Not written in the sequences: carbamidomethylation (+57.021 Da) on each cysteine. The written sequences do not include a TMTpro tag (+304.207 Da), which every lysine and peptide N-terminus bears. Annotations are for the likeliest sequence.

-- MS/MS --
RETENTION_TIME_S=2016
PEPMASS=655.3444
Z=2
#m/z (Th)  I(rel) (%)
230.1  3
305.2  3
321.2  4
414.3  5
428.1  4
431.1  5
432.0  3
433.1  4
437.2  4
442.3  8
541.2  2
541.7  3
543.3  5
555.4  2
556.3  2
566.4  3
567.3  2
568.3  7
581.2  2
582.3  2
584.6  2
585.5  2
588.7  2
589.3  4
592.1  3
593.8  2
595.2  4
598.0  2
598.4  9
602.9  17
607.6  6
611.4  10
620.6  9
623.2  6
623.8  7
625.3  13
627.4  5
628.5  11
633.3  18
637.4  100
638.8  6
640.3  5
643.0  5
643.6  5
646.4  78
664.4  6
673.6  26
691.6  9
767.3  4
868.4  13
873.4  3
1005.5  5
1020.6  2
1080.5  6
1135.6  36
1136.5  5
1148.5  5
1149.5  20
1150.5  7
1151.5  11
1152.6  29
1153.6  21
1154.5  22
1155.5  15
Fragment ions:
437.2 → y3 +FDR
767.3 → y6 +TTQ
868.4 → y7 +T
442.3 → b1 +H
543.3 → b2 +T
873.4 → b5 +TTQ
1020.6 → b6 +F
1135.6 → b7 +D
414.3 → a1
646.4 → p-18(2+)
1136.5 → b7 13C
Ranked matches:
  HTTTQFDR | 98%
Modifications: only the fixed ones | Elemental formula: C50[13C]7H89N15[15N]2O18 | Theoretical neutral mass: 1308.6747 Da | Precursor error: -0.3 ppm | Explained intensity: 25% | Cleavages seen: 5 of 7 | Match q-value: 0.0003 | Neutral mass: 1308.674 Da | Stretches of unproven order: T3-Q5

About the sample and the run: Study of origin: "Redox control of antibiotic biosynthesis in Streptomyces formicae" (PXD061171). Organism(s): Streptomyces formicae. Sample details: material: whole-cell biomass; medium: SFM agar; time: 5 days growth. Digestion was done with trypsin. Fragment spectra were generated by CID and measured on Orbitrap Eclipse. Fragments were measured at unit resolution, so match them within 0.5 m/z.